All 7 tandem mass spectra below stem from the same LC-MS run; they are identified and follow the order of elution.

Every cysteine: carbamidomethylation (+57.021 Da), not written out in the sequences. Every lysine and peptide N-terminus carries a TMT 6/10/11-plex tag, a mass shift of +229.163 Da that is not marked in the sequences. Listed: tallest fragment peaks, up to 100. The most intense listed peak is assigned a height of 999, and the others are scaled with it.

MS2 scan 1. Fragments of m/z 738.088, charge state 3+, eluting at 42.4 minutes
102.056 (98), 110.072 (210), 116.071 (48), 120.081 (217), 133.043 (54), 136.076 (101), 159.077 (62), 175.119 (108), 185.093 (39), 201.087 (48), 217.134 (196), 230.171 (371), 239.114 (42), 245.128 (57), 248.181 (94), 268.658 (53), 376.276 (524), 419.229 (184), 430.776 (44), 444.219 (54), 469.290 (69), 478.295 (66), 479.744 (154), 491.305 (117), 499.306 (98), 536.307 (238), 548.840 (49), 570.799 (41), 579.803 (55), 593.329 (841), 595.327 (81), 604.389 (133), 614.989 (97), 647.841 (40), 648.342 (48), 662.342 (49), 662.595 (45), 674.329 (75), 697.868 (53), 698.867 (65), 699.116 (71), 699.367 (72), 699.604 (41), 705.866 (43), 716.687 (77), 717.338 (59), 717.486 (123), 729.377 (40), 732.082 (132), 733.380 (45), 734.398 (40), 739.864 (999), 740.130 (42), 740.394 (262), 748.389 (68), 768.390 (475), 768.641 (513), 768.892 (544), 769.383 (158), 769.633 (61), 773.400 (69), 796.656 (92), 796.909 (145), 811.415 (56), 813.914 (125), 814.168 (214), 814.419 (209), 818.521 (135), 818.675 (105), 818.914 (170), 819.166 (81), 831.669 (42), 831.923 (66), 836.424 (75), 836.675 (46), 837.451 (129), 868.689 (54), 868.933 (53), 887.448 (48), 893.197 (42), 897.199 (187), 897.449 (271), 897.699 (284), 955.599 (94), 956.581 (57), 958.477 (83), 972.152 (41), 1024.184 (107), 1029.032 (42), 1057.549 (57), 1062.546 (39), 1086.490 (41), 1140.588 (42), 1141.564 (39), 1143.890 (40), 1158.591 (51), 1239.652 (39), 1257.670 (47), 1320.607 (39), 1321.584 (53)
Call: DNSQVNAVTVHTLLDK
Confidence: confident, 99%
Source protein: Caveolae-associated protein 2 (Cavin2, Q66H98)
Fragment annotation: immonium H (110.072), whole tag (230.171), y1 (376.276), y6-H2O^2+ (469.290), y6^2+ (478.295), y2 (491.305), y3 (604.389), b4 (674.329), b11^2+ (697.868), precursor-H2O^3+ (732.082), b12^2+ (748.389), b5 (773.400), y5 (818.521), b6 (887.448), b7 (958.477), b8 (1057.549), b9-H2O (1140.588), b9-NH3 (1141.564), b9 (1158.591), b10-H2O (1239.652), b10 (1257.670)

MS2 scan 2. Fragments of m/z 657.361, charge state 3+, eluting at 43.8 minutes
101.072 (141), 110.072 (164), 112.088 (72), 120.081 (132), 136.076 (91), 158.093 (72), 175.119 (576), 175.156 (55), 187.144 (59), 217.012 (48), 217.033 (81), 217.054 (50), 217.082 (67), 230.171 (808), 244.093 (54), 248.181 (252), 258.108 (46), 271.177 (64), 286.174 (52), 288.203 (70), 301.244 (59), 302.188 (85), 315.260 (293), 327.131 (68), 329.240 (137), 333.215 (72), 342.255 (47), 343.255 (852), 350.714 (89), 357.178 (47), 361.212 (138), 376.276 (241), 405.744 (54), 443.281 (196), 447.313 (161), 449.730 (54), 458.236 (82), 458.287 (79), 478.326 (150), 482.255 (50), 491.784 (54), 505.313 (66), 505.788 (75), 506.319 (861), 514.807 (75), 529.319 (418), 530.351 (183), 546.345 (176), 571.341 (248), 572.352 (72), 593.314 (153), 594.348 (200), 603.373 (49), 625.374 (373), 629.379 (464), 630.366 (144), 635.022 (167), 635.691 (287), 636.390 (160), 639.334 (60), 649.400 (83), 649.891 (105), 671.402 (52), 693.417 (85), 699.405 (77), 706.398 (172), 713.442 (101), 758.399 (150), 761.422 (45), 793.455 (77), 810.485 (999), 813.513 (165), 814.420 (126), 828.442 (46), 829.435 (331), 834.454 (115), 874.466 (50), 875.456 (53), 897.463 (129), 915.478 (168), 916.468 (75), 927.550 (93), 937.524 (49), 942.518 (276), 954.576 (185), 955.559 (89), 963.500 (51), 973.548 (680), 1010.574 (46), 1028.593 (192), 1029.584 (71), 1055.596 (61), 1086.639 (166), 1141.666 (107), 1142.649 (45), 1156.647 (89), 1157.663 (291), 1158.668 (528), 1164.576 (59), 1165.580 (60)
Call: SEFLQESNLVM(ox)AK
Confidence: probable, 90%
Source protein: Tetratricopeptide repeat protein 7B (Ttc7b, A0A8I6A7F1)
Fragment annotation: immonium Q (101.072), immonium F (120.081), whole tag (230.171), y1 (376.276), y2 (447.313), y3-CH4SO (530.351), b3 (593.314), y3 (594.348), y4 (693.417), b4 (706.398), b5 (834.454), b6 (963.500), b8 (1164.576), b8 13C (1165.580)

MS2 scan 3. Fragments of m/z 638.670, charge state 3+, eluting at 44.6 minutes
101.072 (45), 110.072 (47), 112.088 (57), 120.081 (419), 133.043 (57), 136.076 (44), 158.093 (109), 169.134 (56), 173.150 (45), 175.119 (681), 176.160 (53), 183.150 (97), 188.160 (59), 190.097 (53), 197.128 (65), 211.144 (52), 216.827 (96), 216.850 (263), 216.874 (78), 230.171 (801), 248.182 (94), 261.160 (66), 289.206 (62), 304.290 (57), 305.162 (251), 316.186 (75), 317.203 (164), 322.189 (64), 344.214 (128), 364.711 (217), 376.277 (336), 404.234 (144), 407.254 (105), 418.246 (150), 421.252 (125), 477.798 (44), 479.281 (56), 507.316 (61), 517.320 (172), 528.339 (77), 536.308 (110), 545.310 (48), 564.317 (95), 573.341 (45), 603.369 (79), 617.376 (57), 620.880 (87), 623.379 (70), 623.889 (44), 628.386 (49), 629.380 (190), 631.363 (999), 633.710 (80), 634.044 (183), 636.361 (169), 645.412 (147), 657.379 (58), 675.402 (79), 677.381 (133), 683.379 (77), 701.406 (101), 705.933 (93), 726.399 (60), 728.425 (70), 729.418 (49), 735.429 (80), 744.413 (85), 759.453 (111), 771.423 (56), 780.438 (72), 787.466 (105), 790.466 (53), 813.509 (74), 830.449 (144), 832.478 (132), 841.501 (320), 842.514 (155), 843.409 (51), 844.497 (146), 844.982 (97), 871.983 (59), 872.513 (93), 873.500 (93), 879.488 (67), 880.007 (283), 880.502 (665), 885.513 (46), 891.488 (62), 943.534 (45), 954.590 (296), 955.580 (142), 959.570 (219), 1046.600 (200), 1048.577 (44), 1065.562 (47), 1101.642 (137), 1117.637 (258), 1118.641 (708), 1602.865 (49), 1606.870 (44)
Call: ETLQELQCFCK
Confidence: probable, 90%
Source protein: Germinal-center associated nuclear protein (Mcm3ap, A6JKD0)
Fragment annotation: immonium Q (101.072), immonium F (120.081), immonium C(cam) (133.043), whole tag (230.171), y1 (376.277), y2 (536.308), b3 (573.341), y3 (683.379), b4 (701.406), b5 (830.449), y4 (843.409), b6 (943.534)
Likely also present: SSLNPILFR, charge 2, m/z 638.39; its peaks: y1 (175.119), y2 (322.189), b2 (404.234), b3 (517.320), b4 (631.363), y5 (645.412), y6 (759.453), b6 (841.501), b7 (954.590), y8 (959.570)

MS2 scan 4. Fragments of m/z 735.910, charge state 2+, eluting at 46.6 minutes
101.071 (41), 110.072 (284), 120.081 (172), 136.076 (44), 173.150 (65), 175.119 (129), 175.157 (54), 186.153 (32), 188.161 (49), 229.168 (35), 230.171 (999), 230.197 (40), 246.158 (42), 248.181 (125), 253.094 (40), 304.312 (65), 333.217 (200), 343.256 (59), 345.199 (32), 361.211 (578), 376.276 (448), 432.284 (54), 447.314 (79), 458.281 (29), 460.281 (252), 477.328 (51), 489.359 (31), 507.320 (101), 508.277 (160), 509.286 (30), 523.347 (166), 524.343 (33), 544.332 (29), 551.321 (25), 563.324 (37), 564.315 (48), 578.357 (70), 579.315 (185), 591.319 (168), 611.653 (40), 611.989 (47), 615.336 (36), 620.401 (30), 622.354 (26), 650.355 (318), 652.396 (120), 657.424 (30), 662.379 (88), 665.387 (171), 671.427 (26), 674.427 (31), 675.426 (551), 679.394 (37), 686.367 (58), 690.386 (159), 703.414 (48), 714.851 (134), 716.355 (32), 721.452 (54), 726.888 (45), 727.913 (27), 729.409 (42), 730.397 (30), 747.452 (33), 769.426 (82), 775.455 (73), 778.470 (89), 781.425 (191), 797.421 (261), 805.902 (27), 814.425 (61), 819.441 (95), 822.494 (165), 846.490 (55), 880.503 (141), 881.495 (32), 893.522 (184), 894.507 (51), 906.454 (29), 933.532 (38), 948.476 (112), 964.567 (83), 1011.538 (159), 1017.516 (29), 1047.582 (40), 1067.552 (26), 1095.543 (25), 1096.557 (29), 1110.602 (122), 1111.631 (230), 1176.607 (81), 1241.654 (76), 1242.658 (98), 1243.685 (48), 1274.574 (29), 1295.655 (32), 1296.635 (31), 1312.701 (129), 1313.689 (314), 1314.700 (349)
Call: MVMVEEFK
Confidence: confident, 99%
Source protein: Poly(A) polymerase (Papola, A0A8I6A6U9)
Fragment annotation: immonium F (120.081), whole tag (230.171), a1 (333.217), b1 (361.211), y1 (376.276), a2 (432.284), b2 (460.281), y2 (523.347), a3 (563.324), b3 (591.319), y3 (652.396), b4 (690.386), y4 (781.425), b5 (819.441), y5 (880.503), b6 (948.476), y6 (1011.538), a7 (1067.552), b7 (1095.543), y7 (1110.602)

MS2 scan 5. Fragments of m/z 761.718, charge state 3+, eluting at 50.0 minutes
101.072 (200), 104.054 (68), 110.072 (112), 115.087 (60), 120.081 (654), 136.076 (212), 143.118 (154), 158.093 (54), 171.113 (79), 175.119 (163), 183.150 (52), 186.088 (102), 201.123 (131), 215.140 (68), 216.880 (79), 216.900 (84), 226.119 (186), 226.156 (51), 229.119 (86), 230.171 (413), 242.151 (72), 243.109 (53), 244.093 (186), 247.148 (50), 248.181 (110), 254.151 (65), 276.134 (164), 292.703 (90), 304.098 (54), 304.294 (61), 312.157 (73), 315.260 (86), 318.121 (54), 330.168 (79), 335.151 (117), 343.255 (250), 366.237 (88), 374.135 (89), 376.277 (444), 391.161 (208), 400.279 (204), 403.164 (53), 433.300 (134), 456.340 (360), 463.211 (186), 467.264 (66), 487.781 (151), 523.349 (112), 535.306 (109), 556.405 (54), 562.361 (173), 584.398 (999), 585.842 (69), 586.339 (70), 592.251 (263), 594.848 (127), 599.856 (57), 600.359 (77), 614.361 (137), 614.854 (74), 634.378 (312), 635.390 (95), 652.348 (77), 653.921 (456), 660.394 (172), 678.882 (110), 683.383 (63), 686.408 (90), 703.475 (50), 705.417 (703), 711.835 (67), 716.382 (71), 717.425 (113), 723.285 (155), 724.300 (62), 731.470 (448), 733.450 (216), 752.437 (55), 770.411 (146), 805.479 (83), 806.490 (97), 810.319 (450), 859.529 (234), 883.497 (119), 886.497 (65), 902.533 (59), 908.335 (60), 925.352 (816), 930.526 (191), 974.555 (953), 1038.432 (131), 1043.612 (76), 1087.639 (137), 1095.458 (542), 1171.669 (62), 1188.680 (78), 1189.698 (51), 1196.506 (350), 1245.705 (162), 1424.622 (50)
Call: LLQFQDLTGIDSMEQCR
Confidence: confident, 99%
Fragment annotation: immonium Q (101.072), immonium M (104.054), immonium F (120.081), internal-GI-CO (143.118), y1-NH3 (158.093), internal-GI (171.113), y1 (175.119), internal-DL-CO (201.123), internal-LT (215.140), internal-DL (229.119), whole tag (230.171), internal-LQ (242.151), internal-QD (244.093), internal-QF (276.134), internal-DLT-H2O (312.157), a1 (315.260), y2-NH3 (318.121), internal-DLT (330.168), y2 (335.151), b1 (343.255), internal-FQD (391.161), b2 (456.340), y3 (463.211), a3 (556.405), b3 (584.398), y4 (592.251), a4 (703.475), y5 (723.285), b4 (731.470), y6 (810.319), b5 (859.529), y7-NH3 (908.335), y7 (925.352), b6 (974.555), y8 (1038.432), b7 (1087.639), y9 (1095.458), b8-NH3 (1171.669), b8 (1188.680), y10 (1196.506), b9 (1245.705), y12 (1424.622)

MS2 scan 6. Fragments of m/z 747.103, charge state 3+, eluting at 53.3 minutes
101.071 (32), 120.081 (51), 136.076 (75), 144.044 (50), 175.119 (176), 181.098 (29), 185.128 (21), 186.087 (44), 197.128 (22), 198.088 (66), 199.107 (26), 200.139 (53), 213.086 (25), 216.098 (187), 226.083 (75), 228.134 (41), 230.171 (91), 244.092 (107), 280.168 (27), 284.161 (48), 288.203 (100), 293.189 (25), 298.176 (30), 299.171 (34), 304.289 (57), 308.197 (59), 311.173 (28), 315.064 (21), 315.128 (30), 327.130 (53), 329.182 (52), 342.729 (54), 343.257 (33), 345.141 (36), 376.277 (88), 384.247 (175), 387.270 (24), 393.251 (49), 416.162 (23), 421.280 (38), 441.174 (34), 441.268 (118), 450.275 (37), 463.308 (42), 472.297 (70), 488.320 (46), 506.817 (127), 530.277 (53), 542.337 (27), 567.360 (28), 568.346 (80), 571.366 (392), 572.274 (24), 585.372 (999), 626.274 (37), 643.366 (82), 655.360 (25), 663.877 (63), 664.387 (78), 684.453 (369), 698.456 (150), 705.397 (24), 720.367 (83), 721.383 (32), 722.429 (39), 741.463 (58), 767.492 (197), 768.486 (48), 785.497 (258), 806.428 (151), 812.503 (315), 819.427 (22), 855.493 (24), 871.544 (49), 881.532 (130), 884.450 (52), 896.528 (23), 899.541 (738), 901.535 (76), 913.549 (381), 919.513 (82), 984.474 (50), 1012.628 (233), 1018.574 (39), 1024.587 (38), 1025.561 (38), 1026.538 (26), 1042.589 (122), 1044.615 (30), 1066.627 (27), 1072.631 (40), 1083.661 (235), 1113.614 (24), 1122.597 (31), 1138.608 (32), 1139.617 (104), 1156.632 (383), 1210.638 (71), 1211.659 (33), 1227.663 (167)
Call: LEVLTNLANETNIPTVLR
Confidence: confident, 99%
Source protein: AP-3 complex subunit beta (Ap3b2, A0ABK0LE23)
Fragment annotation: y1 (175.119), internal-PT-H2O (181.098), internal-LA (185.128), internal-AN (186.087), internal-TN-H2O (198.088), internal-PT (199.107), internal-NL-CO (200.139), internal-TN (216.098), internal-NE-H2O (226.083), internal-NL (228.134), whole tag (230.171), internal-NE (244.092), internal-PTV-H2O (280.168), y2 (288.203), y5^2+ (293.189), internal-PTV (298.176), internal-NLA (299.171), internal-LTN-H2O (311.173), internal-ANE (315.128), internal-NET-H2O (327.130), internal-LTN (329.182), b1 (343.257), internal-NET (345.141), y3 (387.270), b2 (472.297), y4 (488.320), y5-H2O (567.360), y5-NH3 (568.346), b3 (571.366), y5 (585.372), b4 (684.453), y6 (698.456), b5-H2O (767.492), b5 (785.497), y7 (812.503), a6 (871.544), b6-H2O (881.532), y8-NH3 (896.528), b6 (899.541), y8 (913.549), b7 (1012.628), y9-H2O (1024.587), y9-NH3 (1025.561), y9 (1042.589), b8-NH3 (1066.627), b8 (1083.661), y10-NH3 (1139.617), y10 (1156.632), y11-NH3 (1210.638), y11 (1227.663)

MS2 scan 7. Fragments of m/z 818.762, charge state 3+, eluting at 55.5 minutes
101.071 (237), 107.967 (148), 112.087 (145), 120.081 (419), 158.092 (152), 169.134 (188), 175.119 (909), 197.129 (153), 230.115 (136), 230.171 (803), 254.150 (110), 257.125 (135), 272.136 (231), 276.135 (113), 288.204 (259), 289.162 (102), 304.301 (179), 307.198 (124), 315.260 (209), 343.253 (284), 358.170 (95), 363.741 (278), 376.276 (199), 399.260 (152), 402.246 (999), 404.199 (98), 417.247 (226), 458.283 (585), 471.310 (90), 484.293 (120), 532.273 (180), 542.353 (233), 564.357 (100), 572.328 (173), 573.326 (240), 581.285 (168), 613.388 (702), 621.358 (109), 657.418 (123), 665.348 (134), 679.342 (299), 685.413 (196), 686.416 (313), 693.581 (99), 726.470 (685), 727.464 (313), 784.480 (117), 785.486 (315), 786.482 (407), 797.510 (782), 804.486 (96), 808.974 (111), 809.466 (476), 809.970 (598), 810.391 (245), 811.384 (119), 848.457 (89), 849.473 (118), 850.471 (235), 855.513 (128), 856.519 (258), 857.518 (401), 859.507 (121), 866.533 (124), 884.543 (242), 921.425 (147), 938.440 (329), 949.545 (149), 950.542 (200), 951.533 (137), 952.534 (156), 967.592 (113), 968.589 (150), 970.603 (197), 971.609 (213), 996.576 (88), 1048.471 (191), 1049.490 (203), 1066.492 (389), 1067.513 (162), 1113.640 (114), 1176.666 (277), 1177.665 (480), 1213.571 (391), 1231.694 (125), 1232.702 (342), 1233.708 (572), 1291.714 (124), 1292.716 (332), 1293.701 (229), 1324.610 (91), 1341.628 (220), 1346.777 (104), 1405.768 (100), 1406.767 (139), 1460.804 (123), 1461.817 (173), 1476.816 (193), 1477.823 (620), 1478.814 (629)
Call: LQAALASTQQFQQMFDELR
Confidence: confident, 99%
Source protein: Microtubule-actin cross-linking factor 1 (Macf1, D3ZHV2)
Fragment annotation: immonium Q (101.071), immonium R-NH3 (112.087), immonium F (120.081), y1-NH3 (158.092), y1 (175.119), whole tag (230.171), y2 (288.204), a1 (315.260), b1 (343.253), internal-TQQ (358.170), y3 (417.247), b2 (471.310), y4 (532.273), b3 (542.353), b4 (613.388), y5 (679.342), b5 (726.470), b6 (797.510), y6 (810.391), b7-H2O (866.533), b7 (884.543), y7-NH3 (921.425), y7 (938.440), y8 (1066.492), b9 (1113.640), y9 (1213.571), y10-NH3 (1324.610), y10 (1341.628)

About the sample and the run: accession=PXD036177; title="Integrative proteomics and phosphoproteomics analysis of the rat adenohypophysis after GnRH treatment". Source species: Rattus norvegicus. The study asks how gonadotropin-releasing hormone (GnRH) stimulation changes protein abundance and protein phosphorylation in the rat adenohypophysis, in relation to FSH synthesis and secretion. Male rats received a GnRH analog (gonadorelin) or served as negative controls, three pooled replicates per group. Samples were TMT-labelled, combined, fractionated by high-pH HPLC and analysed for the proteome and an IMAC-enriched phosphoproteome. Sample details: material: adenohypophysis; multiplexed conditions: negative control and GnRH (gonadorelin) treated. The peptides come from proteins digested with trypsin. MS2 spectra: HCD, acquired on Q Exactive HF.